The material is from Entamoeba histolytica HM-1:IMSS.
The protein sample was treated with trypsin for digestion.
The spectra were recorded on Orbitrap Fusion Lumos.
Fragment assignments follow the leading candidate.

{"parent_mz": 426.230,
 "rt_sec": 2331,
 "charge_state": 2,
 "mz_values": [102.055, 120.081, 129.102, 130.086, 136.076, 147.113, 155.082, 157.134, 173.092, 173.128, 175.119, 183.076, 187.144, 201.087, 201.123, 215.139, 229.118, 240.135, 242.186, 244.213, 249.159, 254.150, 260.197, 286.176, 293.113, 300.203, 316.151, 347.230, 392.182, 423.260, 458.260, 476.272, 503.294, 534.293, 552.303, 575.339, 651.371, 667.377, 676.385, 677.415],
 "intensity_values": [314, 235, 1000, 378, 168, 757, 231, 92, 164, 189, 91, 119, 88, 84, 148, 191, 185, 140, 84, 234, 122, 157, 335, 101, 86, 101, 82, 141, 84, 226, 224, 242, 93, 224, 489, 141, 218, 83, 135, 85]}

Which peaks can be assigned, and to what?
y1-H2O+ 129.102 | y1+ 147.113 | y4+ 552.303 | y1-NH3+ 130.086 | y2+ 260.197 | a1+ 102.055 | y3+ 423.260 | y4-H2O+ 534.293 | y5+ 651.371 | internal-VE 229.118 | imm Y 136.076 | a2+ 173.092 | internal-VE-CO 201.123 | b2-H2O+ 183.076 | internal-EY 293.113 | b2+ 201.087 | y2-H2O+ 242.186 | internal-VEY 392.182

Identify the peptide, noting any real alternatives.
EAVEYLK, probability 99%
Another precursor seems to contribute: LEKEVTVESIK, 3+, precursor 425.58. Ions: y3+ 347.230 | y4+ 476.272 | y5+ 575.339 | y6+ 676.385